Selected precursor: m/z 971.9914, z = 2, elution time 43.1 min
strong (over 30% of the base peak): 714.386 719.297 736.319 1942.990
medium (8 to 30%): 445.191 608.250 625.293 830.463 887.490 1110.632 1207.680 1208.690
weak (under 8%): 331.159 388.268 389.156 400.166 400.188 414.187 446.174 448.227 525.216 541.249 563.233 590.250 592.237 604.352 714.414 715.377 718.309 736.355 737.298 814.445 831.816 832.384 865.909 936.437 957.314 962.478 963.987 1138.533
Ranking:
- C(cam)GINYQPPTVVPGGD(cam)LAK (prob. 30%)
- C(cam)GINYQPPTVVPGGDLAK(cam) (prob. 5%)
- none of these (prob. 65%)
Positional isomers that this scan does not fully resolve.
Observed mass: 1941.968 Da
Identified fragments, assuming the first: int(GGD(cam)L) at 400.188, b4 at 445.191, int(GINY) at 448.227, b5-H2O at 590.250, y12^2 at 604.352, b5 at 608.250, y7 at 714.386, b6-H2O at 718.309, b6-NH3 at 719.297, b6 at 736.319, y11 at 1110.632, y12 at 1207.680, y12 M+1 at 1208.690, prec at 1942.990

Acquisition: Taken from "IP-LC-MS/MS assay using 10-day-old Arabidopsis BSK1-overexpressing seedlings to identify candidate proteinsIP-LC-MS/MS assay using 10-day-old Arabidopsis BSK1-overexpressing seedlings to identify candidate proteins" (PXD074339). Biological source: Arabidopsis thaliana. Conditions of this sample: material: seedlings; time: 10 days; extract: anti-GFP immunoprecipitation. Protease: trypsin. Instrument and fragmentation method: timsTOF Pro, CID.